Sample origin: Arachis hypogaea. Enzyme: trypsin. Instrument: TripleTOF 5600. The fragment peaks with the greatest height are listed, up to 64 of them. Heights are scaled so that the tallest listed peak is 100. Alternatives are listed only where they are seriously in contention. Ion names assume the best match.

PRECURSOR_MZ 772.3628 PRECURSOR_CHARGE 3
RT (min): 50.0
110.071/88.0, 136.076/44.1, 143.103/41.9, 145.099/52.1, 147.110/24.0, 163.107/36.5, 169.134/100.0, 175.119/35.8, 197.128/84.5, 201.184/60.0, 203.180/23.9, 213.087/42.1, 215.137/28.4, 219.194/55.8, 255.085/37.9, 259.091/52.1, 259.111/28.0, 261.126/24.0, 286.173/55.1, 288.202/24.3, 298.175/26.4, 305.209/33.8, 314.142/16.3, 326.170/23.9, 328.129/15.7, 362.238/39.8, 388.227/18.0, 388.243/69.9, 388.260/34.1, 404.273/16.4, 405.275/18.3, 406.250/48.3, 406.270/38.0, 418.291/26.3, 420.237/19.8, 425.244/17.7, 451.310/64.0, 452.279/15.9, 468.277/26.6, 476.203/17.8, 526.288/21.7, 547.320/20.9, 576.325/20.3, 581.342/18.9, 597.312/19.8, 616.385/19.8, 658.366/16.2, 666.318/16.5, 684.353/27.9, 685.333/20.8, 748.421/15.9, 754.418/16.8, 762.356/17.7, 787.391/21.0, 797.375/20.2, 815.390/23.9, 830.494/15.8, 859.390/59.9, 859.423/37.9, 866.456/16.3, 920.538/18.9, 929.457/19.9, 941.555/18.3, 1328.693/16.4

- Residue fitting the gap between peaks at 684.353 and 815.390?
  Observed difference: 131.037. Matching residue: methionine (M). Residue mass: 131.040.

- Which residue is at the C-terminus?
  That is arginine (R).

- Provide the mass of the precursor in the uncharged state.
  The m/z less the proton mass (1.00728), all multiplied by 3, is 2314.067 Da.

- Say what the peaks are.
  175.119 is y1, 762.356 is y5, 468.277 is b1, 597.312 is b2, 684.353 is b3, 815.390 is b4, 797.375 is b4-H2O, 787.391 is a4, 110.071 is immonium H, 136.076 is immonium Y

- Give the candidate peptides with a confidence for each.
  #1 [+304.2054]-YESMIHEFDPYFNYR (prob. 99%)